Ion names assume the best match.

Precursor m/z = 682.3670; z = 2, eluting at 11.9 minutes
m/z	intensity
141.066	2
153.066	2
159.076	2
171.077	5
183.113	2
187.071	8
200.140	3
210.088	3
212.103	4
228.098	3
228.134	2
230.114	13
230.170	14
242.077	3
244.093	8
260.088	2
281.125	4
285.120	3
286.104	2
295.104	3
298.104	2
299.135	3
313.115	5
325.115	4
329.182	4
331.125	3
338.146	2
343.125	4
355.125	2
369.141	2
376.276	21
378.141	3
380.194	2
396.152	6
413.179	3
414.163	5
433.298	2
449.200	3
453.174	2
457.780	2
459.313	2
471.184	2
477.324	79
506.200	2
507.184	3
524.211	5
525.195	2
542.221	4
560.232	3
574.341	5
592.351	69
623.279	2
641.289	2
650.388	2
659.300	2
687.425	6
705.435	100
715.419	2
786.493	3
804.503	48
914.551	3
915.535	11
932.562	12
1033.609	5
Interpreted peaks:
* 376.276 = y1
* 477.324 = y2
* 592.351 = y3
* 705.435 = y4
* 804.503 = y5
* 932.562 = y6
* 1033.609 = y7
* 187.071 = b2
* 244.093 = b3
* 331.125 = b4
* 560.232 = b6
* 659.300 = b7
* 459.313 = y2-H2O
* 574.341 = y3-H2O
* 687.425 = y4-H2O
* 786.493 = y5-H2O
* 914.551 = y6-H2O
* 915.535 = y6-NH3
* 457.780 = y6-H2O²⁺
* 313.115 = b4-H2O
* 414.163 = b5-H2O
* 542.221 = b6-H2O
* 641.289 = b7-H2O
* 159.076 = a2
* 200.140 = internal QV-CO
* 212.103 = internal TQ-H2O
* 228.134 = internal QV
* 230.114 = internal TQ
* 242.077 = internal DGS-H2O
* 260.088 = internal DGS
* 329.182 = internal TQV
* 230.170 = cleaved tag
Matches:
  ADGSTQVIDTK(+229.16) 0.99
Modifications: a TMT 6/10/11-plex tag on K11
Share of listed intensity explained: 83%
Bond coverage: 9 of 10
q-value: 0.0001
Taxon: Mus musculus
Order taken from the database: A1-D2

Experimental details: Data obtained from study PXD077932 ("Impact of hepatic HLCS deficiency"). The sample analysed here came from Mus musculus. Experimental condition: run type: fraction series; material: liver; genotype: Hlcs floxed; time: 24 h fasted; tmt mix: eGFP-injected control and iCre-injected Hlcs liver knockout; fraction: 1. Digest: trypsin. Acquisition: HCD on Orbitrap Fusion Lumos.